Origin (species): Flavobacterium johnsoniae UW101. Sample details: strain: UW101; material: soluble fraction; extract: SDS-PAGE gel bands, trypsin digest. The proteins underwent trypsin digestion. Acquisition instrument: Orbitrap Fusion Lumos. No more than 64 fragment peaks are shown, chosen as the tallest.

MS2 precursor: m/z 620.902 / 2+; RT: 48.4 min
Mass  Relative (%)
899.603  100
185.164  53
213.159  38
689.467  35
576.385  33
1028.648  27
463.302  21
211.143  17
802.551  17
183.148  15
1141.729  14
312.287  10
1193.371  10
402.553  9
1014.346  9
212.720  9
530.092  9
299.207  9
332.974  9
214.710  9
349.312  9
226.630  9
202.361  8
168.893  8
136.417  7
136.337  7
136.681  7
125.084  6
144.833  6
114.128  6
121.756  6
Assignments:
int PL-CO: 183.148
a2: 185.164
int PL: 211.143
b2: 213.159
y2-NH3: 299.207
y3: 463.302
y4: 576.385
y5: 689.467
y6: 802.551
y7: 899.603
y8: 1028.648
y9: 1141.729
Plausible peptides:
1. VLEPLIIFIR[Dimethyl], 85%
Modifications: dimethylation on R10 | Calculated monoisotopic mass: 1239.7955 Da | Matched intensity: 71% | Backbone bonds with an ion: 7 of 9 | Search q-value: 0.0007 | Organism: Flavobacterium johnsoniae | Precursor neutral mass: 1239.789 Da | Order not shown by the fragments: F8-R10